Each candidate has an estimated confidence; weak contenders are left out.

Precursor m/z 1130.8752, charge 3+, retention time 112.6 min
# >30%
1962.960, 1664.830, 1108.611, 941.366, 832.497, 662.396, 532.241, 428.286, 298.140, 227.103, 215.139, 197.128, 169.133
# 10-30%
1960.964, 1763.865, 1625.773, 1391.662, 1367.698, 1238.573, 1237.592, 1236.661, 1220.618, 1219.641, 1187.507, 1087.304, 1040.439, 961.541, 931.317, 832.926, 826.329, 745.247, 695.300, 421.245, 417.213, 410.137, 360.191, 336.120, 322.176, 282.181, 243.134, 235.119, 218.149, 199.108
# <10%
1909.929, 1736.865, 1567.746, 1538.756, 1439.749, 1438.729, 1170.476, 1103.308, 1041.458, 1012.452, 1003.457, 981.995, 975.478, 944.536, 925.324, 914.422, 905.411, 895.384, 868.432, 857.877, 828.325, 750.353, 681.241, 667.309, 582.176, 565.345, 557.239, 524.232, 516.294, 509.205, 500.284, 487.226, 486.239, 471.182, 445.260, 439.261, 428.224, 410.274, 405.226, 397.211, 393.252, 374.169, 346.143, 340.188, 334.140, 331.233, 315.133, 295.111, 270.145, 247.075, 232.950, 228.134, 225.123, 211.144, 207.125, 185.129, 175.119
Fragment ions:
y2	218.149
y3	331.233
y4	428.286
y5	565.345
y6	662.396
y8	832.497
y9	961.541
y10	1108.611
y11	1236.661
y12	1367.698
y13	1438.729
y15	1664.830
y15^2+	832.926
y16^2+	868.432
b2	243.134
b3	340.188
b4	439.261
y4-H2O	410.274
y9-NH3	944.536
y11-NH3	1219.641
b2-H2O	225.123
b3-H2O	322.176
b4-H2O	421.245
a2	215.139
PLA internal	282.181
PEA internal	298.140
FEG internal	334.140
YGD internal	336.120
MDV internal	346.143
PVY internal	360.191
FPE internal	374.169
GLPH internal	405.226
DYM internal	410.137
PVYG internal	417.213
YMDV internal	509.205
PHPLA internal	516.294
PEAPE internal	524.232
PVYGD internal	532.241
PEAMQ internal	557.239
PVYGDY internal	695.300
Possible sequences:
  ELPVYGDYMDVFPEAPEAMQFEGLPHPLAK, 99%
Molecular formula: C157H228N34O46S2
Error: +1.5 ppm
Explained intensity: 52%
Bond coverage: 16 of 29
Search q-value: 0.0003
Source protein: Uncharacterized protein (g.14810, A0A1B6EMM2)
Residues: 86-115
Neutral mass: 3389.604 Da
Residues whose order the peaks leave open: E1-L2, Y5-E14, P16-E17, G23-L24, A29-K30

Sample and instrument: Conditions of this sample: organism: Cuerna striata; material: spermatostyles (pooled from several males); extract: SDS-PAGE gel slice, in-gel tryptic digest; fraction: gel slice 3. The sample was digested using trypsin. Data were collected on Orbitrap Fusion Lumos.